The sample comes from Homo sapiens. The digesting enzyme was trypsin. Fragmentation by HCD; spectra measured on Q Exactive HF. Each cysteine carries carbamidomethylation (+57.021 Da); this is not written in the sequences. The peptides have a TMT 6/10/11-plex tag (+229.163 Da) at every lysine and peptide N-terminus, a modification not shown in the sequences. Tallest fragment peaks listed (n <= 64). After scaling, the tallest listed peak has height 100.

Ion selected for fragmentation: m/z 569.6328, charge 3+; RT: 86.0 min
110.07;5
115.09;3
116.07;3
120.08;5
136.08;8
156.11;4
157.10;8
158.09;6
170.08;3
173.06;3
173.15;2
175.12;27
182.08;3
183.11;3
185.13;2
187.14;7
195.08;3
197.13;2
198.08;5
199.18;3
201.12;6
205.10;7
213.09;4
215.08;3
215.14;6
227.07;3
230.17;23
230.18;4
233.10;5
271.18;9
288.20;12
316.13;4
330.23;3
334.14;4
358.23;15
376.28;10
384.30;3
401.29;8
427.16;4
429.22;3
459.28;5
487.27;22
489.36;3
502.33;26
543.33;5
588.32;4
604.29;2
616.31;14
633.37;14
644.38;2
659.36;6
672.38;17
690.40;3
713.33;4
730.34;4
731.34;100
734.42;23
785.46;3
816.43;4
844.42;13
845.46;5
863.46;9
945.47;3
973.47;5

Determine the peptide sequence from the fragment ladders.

The precursor appears at m/z 569.6328 with charge 3+; its neutral mass is 1705.877 Da.

From a start of water plus a proton (19.018), the y ions read from the C-terminal end:
y1 175.12: +156.10 = R
y2 288.20: +113.08 = L/I
y3 401.29: +113.09 = L/I
y4 502.33: +101.04 = T
y5 633.37: +131.04 = M
y6 734.42: +101.05 = T
y7 863.46: +129.04 = E
Remaining mass between the last y ion and MH+: 843.42 = residues left unassigned

b series from the N-terminal end, starting value H+ (1.007):
b1 358.23: +357.22 = Q with the terminal +229.16
b2 487.27: +129.04 = E
b3 616.31: +129.04 = E
b4 731.34: +115.03 = D
b5 844.42: +113.08 = L/I
b6 973.47: +129.05 = E

Match = QEEDLETMTILR, mass (calc.) = 1705.876 Da. Caveat: nothing in these steps tells L from I.

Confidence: 99%
Assigned peaks: y1 (175.12), y2 (288.20), y3 (401.29), y4 (502.33), y5 (633.37), y6 (734.42), y7 (863.46), b1 (358.23), b2 (487.27), b3 (616.31), b4 (731.34), b5 (844.42), b6 (973.47), y1-NH3 (158.09), y2-NH3 (271.18), y7-H2O (845.46), b4-H2O (713.33), a1 (330.23), a2 (459.28), a3 (588.32), a5 (816.43), a6 (945.47), int. TI-CO (187.14), int. TI-H2O (197.13), int. TM-CO (205.10), int. TM-H2O (215.08), int. TI (215.14), int. TM (233.10), int. TMT-H2O (316.13), int. TMT (334.14), whole tag (230.17)